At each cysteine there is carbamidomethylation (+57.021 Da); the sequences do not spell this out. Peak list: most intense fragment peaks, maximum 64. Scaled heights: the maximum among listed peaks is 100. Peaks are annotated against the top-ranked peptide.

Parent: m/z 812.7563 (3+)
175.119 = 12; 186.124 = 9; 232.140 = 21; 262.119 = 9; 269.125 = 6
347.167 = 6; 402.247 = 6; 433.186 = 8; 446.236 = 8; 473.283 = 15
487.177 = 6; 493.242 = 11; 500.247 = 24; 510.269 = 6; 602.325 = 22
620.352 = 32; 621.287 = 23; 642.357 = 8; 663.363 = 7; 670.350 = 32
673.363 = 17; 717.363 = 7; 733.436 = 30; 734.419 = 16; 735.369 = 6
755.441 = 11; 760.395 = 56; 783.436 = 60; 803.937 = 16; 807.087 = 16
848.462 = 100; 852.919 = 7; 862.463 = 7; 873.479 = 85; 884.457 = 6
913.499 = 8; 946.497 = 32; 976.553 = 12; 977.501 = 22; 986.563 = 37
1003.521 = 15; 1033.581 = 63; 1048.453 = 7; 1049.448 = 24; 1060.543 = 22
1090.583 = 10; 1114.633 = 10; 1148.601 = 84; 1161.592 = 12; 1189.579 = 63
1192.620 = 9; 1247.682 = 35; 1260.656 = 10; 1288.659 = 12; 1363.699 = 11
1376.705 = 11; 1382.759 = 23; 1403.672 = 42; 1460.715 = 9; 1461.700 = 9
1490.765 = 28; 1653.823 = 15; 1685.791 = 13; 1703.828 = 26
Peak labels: y1 at 175.119 | y3 at 402.247 | y4 at 473.283 | y5 at 620.352 | y6 at 733.436 | y7 at 848.462 | y8 at 976.553 | y9 at 1033.581 | y10 at 1148.601 | y11 at 1247.682 | y12 at 1376.705 | y13^2 at 717.363 | y14 at 1490.765 | y15 at 1653.823 | b4 at 500.247 | b6 at 670.350 | b7 at 783.436 | b8 at 946.497 | b9 at 1003.521 | b10 at 1060.543 | b11 at 1189.579 | b12 at 1288.659 | b13 at 1403.672 | b14 at 1460.715 | b16 at 1703.828 | b16-H2O at 1685.791 | a6 at 642.357 | a7 at 755.441 | a11 at 1161.592 | a12 at 1260.656 | parent-NH3^3 at 807.087 | int(GK) at 186.124
Possible identities:
1. LRDDGILYGGEVDGKDIFAQVR (prob. 0.99)
Calculated monoisotopic mass: 2435.2445 Da
Bonds covered: 16 of 21
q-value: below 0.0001
Species: Sordaria macrospora
Precursor neutral mass: 2435.247 Da
Order not shown by the fragments: L1-D4, G5-I6, Q20-V21

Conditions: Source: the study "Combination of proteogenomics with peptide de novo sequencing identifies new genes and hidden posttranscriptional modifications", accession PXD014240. The biological material was derived from Sordaria macrospora. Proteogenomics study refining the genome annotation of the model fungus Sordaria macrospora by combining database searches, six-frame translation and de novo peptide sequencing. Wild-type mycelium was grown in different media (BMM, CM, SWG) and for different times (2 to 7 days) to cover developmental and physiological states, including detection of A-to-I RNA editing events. The sample: strain: R19027 (wild type); genotype: wild type; genome: PRJNA391581; material: mycelium; time: 7 days; medium: BMM liquid medium; method: trypsin digestion, pH 8. Protease used: trypsin.